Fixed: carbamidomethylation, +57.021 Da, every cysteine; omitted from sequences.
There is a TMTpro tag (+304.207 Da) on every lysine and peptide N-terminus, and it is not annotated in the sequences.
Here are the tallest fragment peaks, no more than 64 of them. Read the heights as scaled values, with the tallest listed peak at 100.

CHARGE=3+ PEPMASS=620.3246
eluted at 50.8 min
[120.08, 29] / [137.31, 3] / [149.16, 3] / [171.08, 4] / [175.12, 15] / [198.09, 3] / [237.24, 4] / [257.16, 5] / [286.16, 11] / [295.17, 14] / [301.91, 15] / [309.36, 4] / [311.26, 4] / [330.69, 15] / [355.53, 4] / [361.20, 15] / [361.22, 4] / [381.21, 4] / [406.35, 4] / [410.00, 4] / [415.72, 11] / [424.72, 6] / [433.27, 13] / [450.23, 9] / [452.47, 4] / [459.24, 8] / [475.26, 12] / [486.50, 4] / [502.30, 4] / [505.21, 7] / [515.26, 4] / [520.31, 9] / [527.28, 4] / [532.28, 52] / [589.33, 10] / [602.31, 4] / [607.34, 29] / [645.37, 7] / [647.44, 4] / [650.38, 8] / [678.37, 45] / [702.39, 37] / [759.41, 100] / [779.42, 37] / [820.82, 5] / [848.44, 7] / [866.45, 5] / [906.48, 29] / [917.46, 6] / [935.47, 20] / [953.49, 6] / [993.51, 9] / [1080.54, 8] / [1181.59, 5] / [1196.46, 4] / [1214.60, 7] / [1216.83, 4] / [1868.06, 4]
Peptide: QSSATSSFGGLGGGSVR
Reliability: very strong
PTMs: only the fixed ones | Formula: C71[13C]7H128N22[15N]2O28 | Monoisotopic mass: 1857.9505 Da | Mass error: +0.8 ppm | Matched intensity: 72% | Bond coverage: 14 of 16 | Observed mass: 1857.952 Da
Peak assignments: 175.12 -> y1 | 361.22 -> y3 | 475.26 -> y5 | 532.28 -> y6 | 645.37 -> y7 | 702.39 -> y8 | 759.41 -> y9 | 906.48 -> y10 | 993.51 -> y11 | 1080.54 -> y12 | 1181.59 -> y13 | 433.27 -> b1 | 520.31 -> b2 | 607.34 -> b3 | 678.37 -> b4 | 779.42 -> b5 | 866.45 -> b6 | 953.49 -> b7 | 1214.60 -> b10 | 257.16 -> y2-NH3 | 515.26 -> y6-NH3 | 502.30 -> b2-H2O | 589.33 -> b3-H2O | 848.44 -> b6-H2O | 935.47 -> b7-H2O | 650.38 -> a4 | 120.08 -> Imm-F

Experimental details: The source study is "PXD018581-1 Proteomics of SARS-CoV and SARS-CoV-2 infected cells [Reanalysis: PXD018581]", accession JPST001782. Samples were multiplexed with TMT labelling, so each run holds several conditions. Sample conditions: organism: Homo sapiens; strain: H1299; material: cells. Proteins were proteolysed with trypsin. Spectra were acquired on Q Exactive HF-X.